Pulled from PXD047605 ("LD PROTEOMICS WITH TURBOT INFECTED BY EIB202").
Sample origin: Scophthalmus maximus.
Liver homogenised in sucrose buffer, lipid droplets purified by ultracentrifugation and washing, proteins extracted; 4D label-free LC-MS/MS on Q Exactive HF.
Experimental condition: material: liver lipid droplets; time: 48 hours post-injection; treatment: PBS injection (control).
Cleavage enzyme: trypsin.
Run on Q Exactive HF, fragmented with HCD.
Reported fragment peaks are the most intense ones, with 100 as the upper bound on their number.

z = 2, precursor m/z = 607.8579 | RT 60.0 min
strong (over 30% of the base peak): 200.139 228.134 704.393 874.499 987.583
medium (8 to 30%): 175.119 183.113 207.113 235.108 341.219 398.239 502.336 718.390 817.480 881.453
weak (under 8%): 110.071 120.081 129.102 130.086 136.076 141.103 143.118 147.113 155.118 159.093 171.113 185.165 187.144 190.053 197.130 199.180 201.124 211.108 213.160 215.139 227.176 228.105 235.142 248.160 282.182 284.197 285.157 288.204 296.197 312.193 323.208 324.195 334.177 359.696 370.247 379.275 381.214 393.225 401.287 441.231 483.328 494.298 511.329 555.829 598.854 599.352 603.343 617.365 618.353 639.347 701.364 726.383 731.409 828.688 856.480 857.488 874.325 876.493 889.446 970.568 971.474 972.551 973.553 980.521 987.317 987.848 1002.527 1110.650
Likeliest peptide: NLLGISDTLIR
Est. probability: 99%
Also possible: none in contention
Modified residues: none | Chemical formula: C53H95N15O17 | Monoisotopic mass: 1213.7030 Da | Backbone bonds with an ion: 9 of 10 | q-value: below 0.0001 | Neutral mass: 1213.701 Da | Order not shown by the fragments: N1-L2
Interpreted peaks: y1+ at 175.119, y2+ at 288.204, y3+ at 401.287, y4+ at 502.336, y5+ at 617.365, y6+ at 704.393, y7+ at 817.480, y8+ at 874.499, y9+ at 987.583, y9++ at 494.298, b2+ at 228.134, b3+ at 341.219, b4+ at 398.239, b5+ at 511.329, y8-H2O+ at 856.480, y9-NH3+ at 970.568, b2-NH3+ at 211.108, b3-H2O+ at 323.208, b3-NH3+ at 324.195, b4-NH3+ at 381.214, a2+ at 200.139, a4+ at 370.247, a5+ at 483.328, parent-H2O++ at 598.854, parent-NH3++ at 599.352, internal LG-CO at 143.118, internal LG at 171.113, internal IS-H2O at 183.113, internal TL-CO at 187.144, internal TL-H2O at 197.130, internal LL-CO at 199.180, internal IS at 201.124, internal TL at 215.139, internal LL at 227.176, internal LLG at 284.197
Probably mixed in: VLIYSPTFFK [z=2] - y1+ at 147.113, b2+ at 213.160, y5+ at 639.347, y6+ at 726.383, y7+ at 889.446, y8+ at 1002.527